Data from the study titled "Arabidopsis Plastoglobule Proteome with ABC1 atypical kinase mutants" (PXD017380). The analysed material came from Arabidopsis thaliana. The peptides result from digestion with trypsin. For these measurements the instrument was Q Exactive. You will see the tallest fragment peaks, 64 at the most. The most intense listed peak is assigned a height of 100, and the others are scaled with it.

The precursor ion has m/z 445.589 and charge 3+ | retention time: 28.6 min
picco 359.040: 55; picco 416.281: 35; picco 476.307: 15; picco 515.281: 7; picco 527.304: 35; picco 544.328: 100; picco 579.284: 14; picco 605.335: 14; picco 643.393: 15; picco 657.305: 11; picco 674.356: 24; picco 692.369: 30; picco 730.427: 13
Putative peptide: KALYESVQQLR [90%]
Elemental formula: C59H99N17O18
Theoretical neutral mass: 1333.7354 Da
Intensity explained: 65%
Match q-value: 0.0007
Order taken from the database: K1-E5, Q8-R11
Annotation: 544.328 is y4, 643.393 is y5, 730.427 is y6, 605.335 is b5, 692.369 is b6, 527.304 is y4-NH3, 674.356 is b6-H2O, 515.281 is b9-H2O(2+)